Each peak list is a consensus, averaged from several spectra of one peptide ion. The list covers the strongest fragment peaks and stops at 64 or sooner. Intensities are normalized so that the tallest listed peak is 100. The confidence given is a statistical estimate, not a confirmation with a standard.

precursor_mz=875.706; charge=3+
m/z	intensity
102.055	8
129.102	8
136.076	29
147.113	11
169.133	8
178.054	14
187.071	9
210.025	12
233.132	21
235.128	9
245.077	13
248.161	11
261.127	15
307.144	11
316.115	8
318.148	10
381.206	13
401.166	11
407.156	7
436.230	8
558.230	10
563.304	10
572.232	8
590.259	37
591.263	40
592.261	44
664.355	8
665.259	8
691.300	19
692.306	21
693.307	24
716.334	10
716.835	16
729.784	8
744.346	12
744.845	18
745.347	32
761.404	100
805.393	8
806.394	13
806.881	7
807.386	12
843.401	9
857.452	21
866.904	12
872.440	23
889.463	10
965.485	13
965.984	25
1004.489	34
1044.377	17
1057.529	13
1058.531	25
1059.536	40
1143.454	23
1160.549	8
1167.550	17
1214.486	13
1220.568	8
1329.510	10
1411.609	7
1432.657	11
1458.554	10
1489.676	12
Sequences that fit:
1. GDEC[+57.0215]GYHGPAVADEYDQPTSDITK, very strong
PTMs: carbamidomethylation on C4
Calculated monoisotopic mass: 2624.0973 Da
Cleavages seen: 12 of 23
Interpreted peaks: 102.06 = immonium E, 129.10 = y1-H2O+, 136.08 = immonium Y, 147.11 = y1+, 248.16 = y2+, 316.12 = int ADE, 381.21 = y7++, 401.17 = int PTSD, 407.16 = int YDQ, 436.23 = y8-H2O++, 563.30 = y5+, 572.23 = b11++, 664.36 = y6+, 665.26 = b13++, 729.78 = b14++, 761.40 = y7+, 866.90 = y16-NH3++, 872.44 = y8-NH3+, 889.46 = y8+, 1004.49 = y9+, 1044.38 = b10+, 1143.45 = b11+, 1167.55 = y10+, 1214.49 = b12+, 1329.51 = b13+, 1411.61 = y12+, 1458.55 = b14+

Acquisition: Sample organism: Escherichia coli. Ions fragmented via HCD.